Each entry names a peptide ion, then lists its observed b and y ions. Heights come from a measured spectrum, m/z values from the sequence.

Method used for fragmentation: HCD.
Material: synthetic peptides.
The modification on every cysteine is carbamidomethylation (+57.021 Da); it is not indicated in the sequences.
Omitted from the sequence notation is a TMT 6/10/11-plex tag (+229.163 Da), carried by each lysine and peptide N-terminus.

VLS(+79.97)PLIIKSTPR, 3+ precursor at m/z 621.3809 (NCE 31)
175.12 180 y1
272.17 70 y2
329.24 130 b1
373.22 10 y3
409.26 30 y5²⁺
442.32 50 b2
460.25 30 y4
465.80 110 y6²⁺
522.34 120 y7²⁺
627.41 999 y9²⁺
817.51 30 y5
819.46 30 b5
844.51 20 b11²⁺
930.59 30 y6
932.54 10 b6
1043.68 10 y7

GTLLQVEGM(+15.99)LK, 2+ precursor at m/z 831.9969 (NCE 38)
287.19 240 b1
376.28 749 y1
388.24 659 b2
489.36 340 y2
501.32 999 b3
614.41 779 b4
636.40 20 y3
693.42 90 y4
742.47 929 b5
822.46 90 y5
841.53 390 b6
921.53 60 y6
970.58 310 b7
1027.60 150 b8
1049.59 50 y7
1162.67 20 y8
1174.63 20 b9
1287.72 20 b10

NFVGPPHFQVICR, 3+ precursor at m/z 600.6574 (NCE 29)
175.12 100 y1
335.15 50 y2
344.21 20 b1
448.23 80 y3
480.25 50 y7²⁺
489.77 649 b7²⁺
491.28 140 b2
528.77 70 y8²⁺
547.30 170 y4
563.31 170 b8²⁺
577.30 240 y9²⁺
590.35 130 b3
605.81 120 y10²⁺
627.34 240 b9²⁺
647.37 999 b4
675.36 440 y5
676.87 160 b10²⁺
728.88 20 y12²⁺
733.41 50 b11²⁺
744.42 50 b5
813.43 40 b12²⁺
822.43 679 y6
959.49 210 y7
978.54 20 b7
1056.54 300 y8
1210.61 20 y10

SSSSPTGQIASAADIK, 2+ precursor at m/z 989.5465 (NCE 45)
317.20 809 b1
376.28 879 y1
404.23 749 b2
489.36 999 y2
491.27 919 b3
578.30 879 b4
604.39 140 y3
675.42 80 y4
746.46 60 y5
776.40 170 b6
833.42 190 b7
904.53 70 y7
961.48 360 b8
1017.61 20 y8
1074.56 60 b9
1145.60 30 b10
1232.63 20 b11

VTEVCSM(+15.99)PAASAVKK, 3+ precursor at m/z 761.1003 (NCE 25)
329.24 749 b1
367.27 120 y2²⁺
376.28 589 y1
416.80 170 y3²⁺
430.29 140 b2
452.32 150 y4²⁺
495.84 310 y5²⁺
531.36 140 y6²⁺
559.33 410 b3
615.40 999 y8²⁺
658.40 420 b4
688.92 90 y9²⁺
732.44 140 y10²⁺
733.53 350 y2
812.45 529 y11²⁺
818.43 380 b5
832.60 320 y3
861.99 380 y12²⁺
903.64 210 y4
905.46 210 b6
926.51 280 y13²⁺
953.51 509 b14²⁺
977.03 999 y14²⁺
990.67 509 y5
1052.50 839 b7
1229.80 270 y8

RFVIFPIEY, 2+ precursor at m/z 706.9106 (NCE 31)
182.08 100 y1
311.12 50 y2
373.25 50 b4²⁺
386.27 20 b1
424.21 10 y3
446.78 350 b5²⁺
495.31 899 b6²⁺
521.26 180 y4
551.85 519 b7²⁺
616.37 999 b8²⁺
632.41 60 b3
668.33 90 y5
745.49 210 b4
892.56 649 b5
989.61 30 b6
1102.70 270 b7
1231.74 100 b8

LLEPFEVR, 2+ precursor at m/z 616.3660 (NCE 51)
175.12 999 y1
274.19 729 y2
343.25 909 b1
403.23 20 y3
445.24 60 y7²⁺
456.34 629 b2
550.30 30 y4
585.38 869 b3
647.35 280 y5
682.43 90 b4
829.50 30 b5
889.48 20 y7
958.54 10 b6
1057.61 10 b7

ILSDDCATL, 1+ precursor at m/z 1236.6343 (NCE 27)
343.25 380 b1
456.34 440 b2
543.37 180 b3
658.40 649 b4
773.42 999 b5
781.30 20 y7
894.39 90 y8
933.45 330 b6
1004.49 509 b7
1105.54 490 b8